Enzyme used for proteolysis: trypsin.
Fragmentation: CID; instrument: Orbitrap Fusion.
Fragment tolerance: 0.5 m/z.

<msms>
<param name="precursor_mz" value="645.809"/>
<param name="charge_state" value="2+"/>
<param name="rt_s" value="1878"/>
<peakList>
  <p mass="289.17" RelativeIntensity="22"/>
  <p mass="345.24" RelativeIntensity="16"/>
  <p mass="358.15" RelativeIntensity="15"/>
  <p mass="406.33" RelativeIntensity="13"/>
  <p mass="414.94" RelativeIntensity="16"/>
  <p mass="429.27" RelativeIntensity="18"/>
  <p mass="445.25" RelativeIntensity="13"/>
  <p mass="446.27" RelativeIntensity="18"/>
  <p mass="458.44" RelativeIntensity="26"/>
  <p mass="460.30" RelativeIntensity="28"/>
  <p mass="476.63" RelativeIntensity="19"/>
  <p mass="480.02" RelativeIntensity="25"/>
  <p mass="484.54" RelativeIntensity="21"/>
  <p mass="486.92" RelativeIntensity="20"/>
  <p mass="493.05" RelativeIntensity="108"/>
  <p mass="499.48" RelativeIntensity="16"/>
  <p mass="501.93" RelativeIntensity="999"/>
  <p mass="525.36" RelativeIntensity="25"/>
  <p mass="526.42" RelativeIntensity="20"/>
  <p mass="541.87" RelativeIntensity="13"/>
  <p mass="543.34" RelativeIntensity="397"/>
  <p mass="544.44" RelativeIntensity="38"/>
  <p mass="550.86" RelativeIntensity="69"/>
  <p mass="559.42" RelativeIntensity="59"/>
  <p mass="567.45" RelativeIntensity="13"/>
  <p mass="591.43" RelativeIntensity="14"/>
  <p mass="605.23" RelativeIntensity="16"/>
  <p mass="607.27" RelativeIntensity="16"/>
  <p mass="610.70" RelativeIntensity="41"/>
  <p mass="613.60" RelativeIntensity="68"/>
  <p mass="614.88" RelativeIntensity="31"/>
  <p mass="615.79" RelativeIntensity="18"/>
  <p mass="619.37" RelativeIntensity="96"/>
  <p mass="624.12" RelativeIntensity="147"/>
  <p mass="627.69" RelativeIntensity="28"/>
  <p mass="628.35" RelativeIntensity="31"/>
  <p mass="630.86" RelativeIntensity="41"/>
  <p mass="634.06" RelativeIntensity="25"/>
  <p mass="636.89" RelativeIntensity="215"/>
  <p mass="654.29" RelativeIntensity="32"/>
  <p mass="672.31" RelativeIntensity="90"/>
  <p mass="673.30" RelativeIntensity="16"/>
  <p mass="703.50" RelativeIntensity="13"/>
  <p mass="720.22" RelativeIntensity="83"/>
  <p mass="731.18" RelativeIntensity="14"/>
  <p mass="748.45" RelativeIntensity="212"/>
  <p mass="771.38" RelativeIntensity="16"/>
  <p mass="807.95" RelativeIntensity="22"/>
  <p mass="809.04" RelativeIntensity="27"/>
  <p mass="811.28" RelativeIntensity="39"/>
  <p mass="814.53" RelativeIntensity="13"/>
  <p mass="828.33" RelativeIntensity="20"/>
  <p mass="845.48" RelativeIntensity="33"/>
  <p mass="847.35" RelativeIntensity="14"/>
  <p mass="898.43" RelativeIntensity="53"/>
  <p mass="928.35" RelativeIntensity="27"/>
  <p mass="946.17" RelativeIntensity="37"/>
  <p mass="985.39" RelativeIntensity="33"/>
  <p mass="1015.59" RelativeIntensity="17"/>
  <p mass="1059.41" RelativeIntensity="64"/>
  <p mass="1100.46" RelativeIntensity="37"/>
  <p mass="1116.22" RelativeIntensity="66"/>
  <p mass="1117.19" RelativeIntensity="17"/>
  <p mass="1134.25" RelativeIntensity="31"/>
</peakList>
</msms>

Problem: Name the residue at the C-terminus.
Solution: The residue is arginine (R).

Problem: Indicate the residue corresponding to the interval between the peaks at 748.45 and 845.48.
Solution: For a gap of 97.03, the match is proline (P), with residue mass 97.05.

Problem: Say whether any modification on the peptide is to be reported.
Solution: Affirmative: acetylation on the N-terminus.

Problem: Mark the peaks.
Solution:
543.34	y5
672.31	y6 +E
458.44	y8 2+ +SR
501.93	y9 2+ +S
289.17	b2 +(ac)-MD
619.37	b5 +SSR
748.45	b6 +E
845.48	b7 +P
1059.41	b9 +TL
525.36	y5-H2O
654.29	y6-H2O
898.43	y8-NH3
985.39	y9-NH3
493.05	y9-H2O 2+
1100.46	y10-NH3
928.35	b8-H2O
720.22	a6
636.89	precursor-H2O 2+
544.44	y5 isotope
673.30	y6 isotope

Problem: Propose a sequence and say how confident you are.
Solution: (ac)-MDSSREPTLGR
Certainty: very strong